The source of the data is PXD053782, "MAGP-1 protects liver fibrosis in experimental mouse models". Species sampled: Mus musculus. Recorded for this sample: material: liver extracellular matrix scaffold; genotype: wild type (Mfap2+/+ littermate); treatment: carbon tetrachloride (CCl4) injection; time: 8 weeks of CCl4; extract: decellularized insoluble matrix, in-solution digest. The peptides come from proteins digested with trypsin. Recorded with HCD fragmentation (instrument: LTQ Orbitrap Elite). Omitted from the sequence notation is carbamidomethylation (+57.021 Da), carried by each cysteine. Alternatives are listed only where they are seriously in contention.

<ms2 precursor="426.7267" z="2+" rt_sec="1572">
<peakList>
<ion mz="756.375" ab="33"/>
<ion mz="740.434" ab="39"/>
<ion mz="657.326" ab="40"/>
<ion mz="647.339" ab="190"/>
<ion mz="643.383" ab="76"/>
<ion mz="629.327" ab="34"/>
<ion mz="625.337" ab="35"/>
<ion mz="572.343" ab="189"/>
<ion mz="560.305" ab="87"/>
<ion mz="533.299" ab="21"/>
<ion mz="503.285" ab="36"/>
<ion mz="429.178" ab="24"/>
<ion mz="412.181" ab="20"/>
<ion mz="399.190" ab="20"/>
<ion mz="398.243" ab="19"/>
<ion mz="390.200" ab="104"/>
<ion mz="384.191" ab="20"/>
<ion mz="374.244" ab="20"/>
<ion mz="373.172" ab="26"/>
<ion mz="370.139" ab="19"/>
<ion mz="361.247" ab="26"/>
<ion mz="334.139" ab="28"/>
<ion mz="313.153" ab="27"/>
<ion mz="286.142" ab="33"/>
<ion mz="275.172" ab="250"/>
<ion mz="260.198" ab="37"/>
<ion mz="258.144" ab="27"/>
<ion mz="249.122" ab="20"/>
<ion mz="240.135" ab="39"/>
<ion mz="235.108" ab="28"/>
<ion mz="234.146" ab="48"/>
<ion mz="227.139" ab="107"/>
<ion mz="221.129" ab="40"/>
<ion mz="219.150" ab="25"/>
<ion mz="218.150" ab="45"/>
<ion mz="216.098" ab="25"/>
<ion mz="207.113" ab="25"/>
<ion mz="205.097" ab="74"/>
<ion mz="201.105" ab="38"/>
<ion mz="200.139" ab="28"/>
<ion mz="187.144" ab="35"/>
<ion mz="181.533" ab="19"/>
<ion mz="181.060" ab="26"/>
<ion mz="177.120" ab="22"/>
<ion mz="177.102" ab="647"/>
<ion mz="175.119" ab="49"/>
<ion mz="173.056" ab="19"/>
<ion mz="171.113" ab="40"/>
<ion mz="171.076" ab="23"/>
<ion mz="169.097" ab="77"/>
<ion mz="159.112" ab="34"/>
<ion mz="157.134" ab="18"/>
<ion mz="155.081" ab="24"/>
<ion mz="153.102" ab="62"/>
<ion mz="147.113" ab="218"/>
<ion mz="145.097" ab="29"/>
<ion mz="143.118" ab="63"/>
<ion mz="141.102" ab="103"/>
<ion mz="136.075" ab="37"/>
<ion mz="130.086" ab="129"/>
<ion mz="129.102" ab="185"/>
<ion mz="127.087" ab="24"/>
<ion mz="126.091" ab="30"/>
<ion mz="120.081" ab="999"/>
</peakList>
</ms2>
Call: ENTFTIK (70%)
Observed mass: 851.439 Da
Fragment assignments: immonium F = 120.08; y1-H2O = 129.10; y1-NH3 = 130.09; y1 = 147.11; a2 = 216.10; y2 = 260.20; y3 = 361.25
Likely co-fragmented peptide: GFSGLDGAK (2+, m/z 426.22): b2 = 205.10; y2 = 218.15; y3 = 275.17; y4 = 390.20; y5 = 503.29; y6 = 560.31; y7 = 647.34